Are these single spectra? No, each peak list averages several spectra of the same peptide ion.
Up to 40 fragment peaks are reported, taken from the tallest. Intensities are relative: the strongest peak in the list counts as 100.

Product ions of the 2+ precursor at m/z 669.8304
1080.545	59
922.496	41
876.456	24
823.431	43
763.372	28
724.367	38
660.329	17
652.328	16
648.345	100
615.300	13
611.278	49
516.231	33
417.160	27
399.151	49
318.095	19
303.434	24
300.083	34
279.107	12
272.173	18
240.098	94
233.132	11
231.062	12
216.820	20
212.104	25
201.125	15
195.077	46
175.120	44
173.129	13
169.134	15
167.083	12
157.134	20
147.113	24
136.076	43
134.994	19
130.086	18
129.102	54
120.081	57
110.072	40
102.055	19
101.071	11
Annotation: 175.120 y1 +R, 611.278 y5, 724.367 y6 +L, 823.431 y7 +V, 922.496 y8 +V, 231.062 b2 +[+58.0055]-DG, 318.095 b3 +S, 417.160 b4 +V, 516.231 b5 +V, 615.300 b6 +V, 300.083 b3-H2O, 399.151 b4-H2O, 136.076 immonium Y
Peptide call: [+58.0055]-DGSVVVLGYTDR
Assignment confidence: 99%
Chemical formula: C57H91N15O22 | Calculated mass: 1337.6463 Da | Share of listed intensity explained: 35% | Cleavages seen: 7 of 11 | From protein: Outer membrane protein A (ompA, P0A910) | Residues: 252-263 | Order not fixed by the main ion series: D1-G2, G8-D11

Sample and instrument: The sample under study is from Escherichia coli. Precursor fragmentation: HCD.